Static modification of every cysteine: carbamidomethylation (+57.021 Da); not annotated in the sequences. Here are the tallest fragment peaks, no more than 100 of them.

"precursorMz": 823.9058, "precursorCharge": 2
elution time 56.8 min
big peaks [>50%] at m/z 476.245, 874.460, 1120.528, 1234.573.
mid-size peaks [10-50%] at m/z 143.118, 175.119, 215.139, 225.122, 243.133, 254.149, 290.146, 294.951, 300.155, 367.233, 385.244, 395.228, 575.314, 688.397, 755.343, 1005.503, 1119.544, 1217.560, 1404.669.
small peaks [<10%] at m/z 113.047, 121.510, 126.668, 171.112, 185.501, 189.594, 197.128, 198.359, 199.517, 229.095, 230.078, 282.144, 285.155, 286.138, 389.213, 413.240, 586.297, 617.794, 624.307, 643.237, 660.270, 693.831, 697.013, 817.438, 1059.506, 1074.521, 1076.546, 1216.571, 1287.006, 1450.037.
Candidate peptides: {"ELGINN[Deamidated]MGELVSVDR": "85%", "ELGIN[Deamidated]NMGELVSVDR": "15%"}
Too few site-determining ions to place the modification firmly.
PTMs: deamidation on N6
Error: -0.7 ppm
Bonds covered: 13 of 14
Protein match: Leucine-rich repeat neuronal protein 1 (LRRN1, Q6UXK5)
Residues: 291-305
Measured neutral mass: 1645.797 Da
Stretches of unproven order: E1-L2
Peaks accounted for (top candidate): 175.119 (y1); 290.146 (y2); 389.213 (y3); 476.245 (y4); 575.314 (y5); 688.397 (y6); 817.438 (y7); 874.460 (y8); 1005.503 (y9); 1120.528 (y10); 1234.573 (y11); 617.794 (y11^2+); 1404.669 (y13); 243.133 (b2); 300.155 (b3); 413.240 (b4); 1216.571 (y11-H2O); 693.831 (y13-H2O^2+); 225.122 (b2-H2O); 282.144 (b3-H2O); 395.228 (b4-H2O); 755.343 (b7-H2O); 215.139 (a2); 385.244 (a4); 143.118 (LG-CO internal); 171.112 (LG internal); 230.078 (NN[Deamidated] internal); 285.155 (GIN internal)

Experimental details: The sample comes from Homo sapiens. Proteolysis: trypsin. Fragmentation | HCD.